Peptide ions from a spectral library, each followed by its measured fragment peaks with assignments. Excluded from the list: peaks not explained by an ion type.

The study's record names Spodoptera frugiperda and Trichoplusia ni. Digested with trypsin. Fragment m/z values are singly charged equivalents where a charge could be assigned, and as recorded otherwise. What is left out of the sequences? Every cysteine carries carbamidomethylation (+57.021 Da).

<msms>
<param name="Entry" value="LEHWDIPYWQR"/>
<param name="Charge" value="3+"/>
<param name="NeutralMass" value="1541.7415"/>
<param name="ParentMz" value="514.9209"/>
<peaks>
<p mz="136.075" I="3" ann="immonium Y"/>
<p mz="159.092" I="10" ann="immonium W"/>
<p mz="175.119" I="8" ann="y1"/>
<p mz="201.124" I="3" ann="internal DI-28"/>
<p mz="215.139" I="7" ann="a2"/>
<p mz="229.120" I="2" ann="internal DI"/>
<p mz="267.109" I="3" ann="internal EH"/>
<p mz="303.178" I="8" ann="y2"/>
<p mz="380.190" I="11" ann="b3"/>
<p mz="439.173" I="12" ann="internal HWD"/>
<p mz="489.257" I="57" ann="y3"/>
<p mz="568.217" I="3" ann="internal EHWD"/>
<p mz="652.322" I="58" ann="y4"/>
<p mz="681.298" I="63" ann="b5"/>
<p mz="749.373" I="100" ann="y5"/>
<p mz="766.391" I="3" ann="a6"/>
<p mz="794.381" I="24" ann="b6"/>
</peaks>
</msms>
P(correct): 0.99

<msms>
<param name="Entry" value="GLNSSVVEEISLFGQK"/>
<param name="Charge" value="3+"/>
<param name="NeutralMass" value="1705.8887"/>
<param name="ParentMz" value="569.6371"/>
<peaks>
<p mz="120.081" I="16" ann="immonium F"/>
<p mz="129.102" I="3" ann="y1-18"/>
<p mz="130.086" I="3" ann="y1-17"/>
<p mz="143.118" I="31" ann="a2"/>
<p mz="147.113" I="5" ann="y1"/>
<p mz="171.112" I="8" ann="b2"/>
<p mz="173.130" I="6" ann="internal IS-28"/>
<p mz="201.124" I="8" ann="internal IS"/>
<p mz="259.092" I="4" ann="internal EE"/>
<p mz="332.193" I="24" ann="y3"/>
<p mz="372.183" I="4" ann="b4"/>
<p mz="479.262" I="40" ann="y4"/>
<p mz="540.278" I="4" ann="b6-18"/>
<p mz="592.347" I="7" ann="y5"/>
<p mz="679.379" I="100" ann="y6"/>
<p mz="792.465" I="35" ann="y7"/>
<p mz="915.446" I="4" ann="b9"/>
<p mz="921.504" I="15" ann="y8"/>
<p mz="1050.549" I="27" ann="y9"/>
<p mz="1149.610" I="7" ann="y10"/>
</peaks>
</msms>
P(correct): 0.99

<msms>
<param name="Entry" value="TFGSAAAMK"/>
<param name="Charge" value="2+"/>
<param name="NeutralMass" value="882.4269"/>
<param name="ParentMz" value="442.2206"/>
<peaks>
<p mz="120.081" I="18" ann="immonium F"/>
<p mz="129.103" I="5" ann="y1-18"/>
<p mz="130.086" I="2" ann="y1-17"/>
<p mz="147.113" I="7" ann="y1"/>
<p mz="177.102" I="6" ann="internal FG-28"/>
<p mz="198.088" I="4" ann="internal GSA-18"/>
<p mz="205.097" I="2" ann="internal FG"/>
<p mz="214.119" I="2" ann="internal AAA"/>
<p mz="216.098" I="3" ann="internal GSA"/>
<p mz="221.129" I="100" ann="a2"/>
<p mz="249.124" I="6" ann="b2"/>
<p mz="278.154" I="16" ann="y2"/>
<p mz="287.135" I="11" ann="internal GSAA"/>
<p mz="301.152" I="2" ann="internal SAAA"/>
<p mz="349.191" I="11" ann="y3"/>
<p mz="420.228" I="7" ann="y4"/>
<p mz="491.266" I="6" ann="y5"/>
<p mz="578.297" I="8" ann="y6"/>
<p mz="617.303" I="4" ann="y7-18"/>
<p mz="635.319" I="73" ann="y7"/>
<p mz="782.389" I="9" ann="y8"/>
</peaks>
</msms>
P(correct): 0.99

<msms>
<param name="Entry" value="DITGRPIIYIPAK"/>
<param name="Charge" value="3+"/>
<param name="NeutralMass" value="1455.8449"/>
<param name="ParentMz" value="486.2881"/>
<peaks>
<p mz="129.102" I="4" ann="y1-18"/>
<p mz="130.086" I="6" ann="y1-17"/>
<p mz="136.076" I="10" ann="immonium Y"/>
<p mz="141.103" I="7" ann="internal PA-28"/>
<p mz="147.113" I="16" ann="y1"/>
<p mz="169.097" I="7" ann="internal PA"/>
<p mz="199.182" I="15" ann="internal II-28"/>
<p mz="200.141" I="2" ann="y2-18"/>
<p mz="201.124" I="100" ann="a2"/>
<p mz="211.145" I="3" ann="internal PI"/>
<p mz="215.140" I="2" ann="internal IT"/>
<p mz="218.150" I="7" ann="y2"/>
<p mz="227.178" I="7" ann="internal II"/>
<p mz="229.118" I="7" ann="b2"/>
<p mz="297.193" I="2" ann="y3-18"/>
<p mz="315.204" I="59" ann="y3"/>
<p mz="428.289" I="3" ann="y4"/>
<p mz="800.489" I="2" ann="y7-17"/>
<p mz="1127.694" I="5" ann="y10"/>
<p mz="1228.744" I="99" ann="y11"/>
</peaks>
</msms>
P(correct): 0.99